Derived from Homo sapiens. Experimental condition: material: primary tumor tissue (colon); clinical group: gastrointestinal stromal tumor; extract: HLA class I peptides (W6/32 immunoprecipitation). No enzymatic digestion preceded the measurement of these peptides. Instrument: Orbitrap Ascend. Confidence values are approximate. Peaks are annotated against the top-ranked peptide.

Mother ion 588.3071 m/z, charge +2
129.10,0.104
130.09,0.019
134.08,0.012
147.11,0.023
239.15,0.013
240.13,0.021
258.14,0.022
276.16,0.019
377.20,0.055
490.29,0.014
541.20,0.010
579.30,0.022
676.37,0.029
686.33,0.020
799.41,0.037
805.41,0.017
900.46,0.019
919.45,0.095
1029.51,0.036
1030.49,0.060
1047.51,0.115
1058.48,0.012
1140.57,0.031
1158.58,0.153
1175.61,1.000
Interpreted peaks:
parent	1175.61
y8	1047.51
y1-H2O	129.10
y7	919.45
y8-NH3	1030.49
y3	377.20
b6	799.41
b8	1029.51
y5	676.37
y1	147.11
y2-H2O	258.14
parent-H2O(2+)	579.30
b2-NH3	240.13
b5	686.33
y2	276.16
y1-NH3	130.09
b7	900.46
y6	805.41
y4	490.29
b2-H2O	239.15
Peptide: KQNEWITEK - 99%
Calculated monoisotopic mass: 1174.5982 Da
Precursor mass error: +1.2 ppm
Matched intensity: 89%
Bonds covered: 8 of 8
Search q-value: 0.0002
Organism: Homo sapiens